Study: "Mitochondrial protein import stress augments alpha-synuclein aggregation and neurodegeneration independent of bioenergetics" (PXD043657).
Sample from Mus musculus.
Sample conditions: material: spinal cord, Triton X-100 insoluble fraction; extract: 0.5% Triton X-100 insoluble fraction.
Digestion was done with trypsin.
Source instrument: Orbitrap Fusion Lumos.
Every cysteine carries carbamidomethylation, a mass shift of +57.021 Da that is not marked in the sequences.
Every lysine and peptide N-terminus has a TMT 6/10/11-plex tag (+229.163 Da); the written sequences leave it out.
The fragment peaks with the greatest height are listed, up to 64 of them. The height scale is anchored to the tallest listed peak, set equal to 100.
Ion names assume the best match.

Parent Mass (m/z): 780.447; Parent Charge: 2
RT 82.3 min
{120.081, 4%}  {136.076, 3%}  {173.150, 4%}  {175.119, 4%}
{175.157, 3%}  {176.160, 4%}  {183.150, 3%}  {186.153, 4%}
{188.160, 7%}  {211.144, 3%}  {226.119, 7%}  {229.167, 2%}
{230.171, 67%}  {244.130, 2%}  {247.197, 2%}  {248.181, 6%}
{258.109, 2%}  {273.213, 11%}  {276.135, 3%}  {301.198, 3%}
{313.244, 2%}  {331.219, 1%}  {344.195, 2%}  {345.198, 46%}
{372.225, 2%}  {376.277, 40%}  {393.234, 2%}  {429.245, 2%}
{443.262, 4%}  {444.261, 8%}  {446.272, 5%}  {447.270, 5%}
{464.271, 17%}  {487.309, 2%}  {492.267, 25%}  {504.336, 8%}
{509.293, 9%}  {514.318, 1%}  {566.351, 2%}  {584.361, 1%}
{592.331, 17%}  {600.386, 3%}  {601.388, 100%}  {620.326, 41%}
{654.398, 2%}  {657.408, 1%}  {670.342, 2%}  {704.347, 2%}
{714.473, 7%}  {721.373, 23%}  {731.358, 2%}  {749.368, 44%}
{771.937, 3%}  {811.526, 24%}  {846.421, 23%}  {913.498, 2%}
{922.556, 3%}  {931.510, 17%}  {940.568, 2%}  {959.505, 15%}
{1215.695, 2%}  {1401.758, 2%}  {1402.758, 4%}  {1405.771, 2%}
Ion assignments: y(1) +K (376.28), y(2) +Q (504.34), y(3) +P (601.39), y(4) +L (714.47), y(5) +P (811.53), y(6) +E (940.57), y(8) +FQ (1215.70), b(1) +D (345.20), b(2) +F (492.27), b(3) +Q (620.33), b(4) +E (749.37), b(5) +P (846.42), b(6) +L (959.51), y(2)-NH3 (487.31), y(3)-NH3 (584.36), y(6)-H2O (922.56), b(4)-H2O (731.36), a(2) (464.27), a(3) (592.33), a(4) (721.37), a(6) (931.51), parent-NH3^2+ (771.94), int. PL-CO (183.15), int. PL (211.14), int. PQ (226.12), int. QE (258.11), int. FQ (276.14), imm(F) (120.08), intact tag (230.17)
Putative IDs:
  DFQEPLPQK: 99%
PTMs: only the fixed ones | Formula: C66[13C]8H116N14[15N]2O20 | Calculated mass: 1558.8761 Da | Intensity explained: 82% | Source protein: Microtubule-associated protein 1A (Map1a, Q9QYR6) | Residues: 1728-1736